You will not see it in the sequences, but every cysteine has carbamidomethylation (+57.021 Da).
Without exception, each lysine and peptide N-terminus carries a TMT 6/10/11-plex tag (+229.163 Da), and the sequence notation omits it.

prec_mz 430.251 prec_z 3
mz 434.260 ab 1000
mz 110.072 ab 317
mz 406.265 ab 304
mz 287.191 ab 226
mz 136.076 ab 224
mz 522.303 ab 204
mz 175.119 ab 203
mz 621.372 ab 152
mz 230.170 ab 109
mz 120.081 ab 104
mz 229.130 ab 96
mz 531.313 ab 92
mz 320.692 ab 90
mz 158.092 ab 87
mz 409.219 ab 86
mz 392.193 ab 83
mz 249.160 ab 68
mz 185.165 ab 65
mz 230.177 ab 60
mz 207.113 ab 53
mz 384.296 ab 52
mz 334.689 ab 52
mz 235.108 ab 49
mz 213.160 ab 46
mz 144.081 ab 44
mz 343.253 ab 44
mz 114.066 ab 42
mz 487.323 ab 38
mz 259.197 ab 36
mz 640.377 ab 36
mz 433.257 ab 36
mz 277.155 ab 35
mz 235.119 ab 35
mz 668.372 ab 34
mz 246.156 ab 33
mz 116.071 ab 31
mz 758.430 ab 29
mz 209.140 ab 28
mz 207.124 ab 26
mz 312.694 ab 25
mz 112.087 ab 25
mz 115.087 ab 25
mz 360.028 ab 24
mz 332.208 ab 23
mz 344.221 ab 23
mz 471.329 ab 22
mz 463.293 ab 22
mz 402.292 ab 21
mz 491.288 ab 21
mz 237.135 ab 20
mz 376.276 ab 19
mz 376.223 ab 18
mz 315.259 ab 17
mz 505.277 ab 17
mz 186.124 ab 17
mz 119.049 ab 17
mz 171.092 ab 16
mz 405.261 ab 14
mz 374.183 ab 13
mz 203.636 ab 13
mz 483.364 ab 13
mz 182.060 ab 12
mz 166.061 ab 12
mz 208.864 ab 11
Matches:
1. GFPHVIYAR: 0.99
Bonds covered: 8 of 8 | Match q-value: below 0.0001 | Protein match: Mothers against decapentaplegic homolog 4 (SMAD4, Q13485) | Protein positions: 89-97 | Observed mass: 1287.731 Da | Order not fixed by the main ion series: none
What each peak is: 175.12 is y1 +R; 246.16 is y2 +A; 409.22 is y3 +Y; 522.30 is y4 +I; 621.37 is y5 +V; 758.43 is y6 +H; 287.19 is b1 +G; 434.26 is b2 +F; 531.31 is b3 +P; 668.37 is b4 +H; 334.69 is b4++; 158.09 is y1-NH3; 229.13 is y2-NH3; 392.19 is y3-NH3; 505.28 is y4-NH3; 259.20 is a1; 406.27 is a2; 640.38 is a4; 185.17 is internal-VI-CO; 207.11 is internal-YA-CO; 207.12 is internal-PH-CO; 209.14 is internal-HV-CO; 213.16 is internal-VI; 235.11 is internal-YA; 235.12 is internal-PH; 237.14 is internal-HV; 249.16 is internal-IY-CO; 277.16 is internal-IY; 376.22 is internal-VIY; 110.07 is immonium H; 112.09 is immonium R-NH3; 120.08 is immonium F; 136.08 is immonium Y; 230.17 is intact tag

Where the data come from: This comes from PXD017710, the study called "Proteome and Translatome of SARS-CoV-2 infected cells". Organism(s): Homo sapiens. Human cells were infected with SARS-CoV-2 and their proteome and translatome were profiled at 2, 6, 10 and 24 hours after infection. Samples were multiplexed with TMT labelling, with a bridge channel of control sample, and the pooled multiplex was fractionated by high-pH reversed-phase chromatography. Sample conditions: run type: fraction series; material: cells; fraction: 6. Digestion enzyme: trypsin. Instrument: Q Exactive HF (fragmentation by HCD).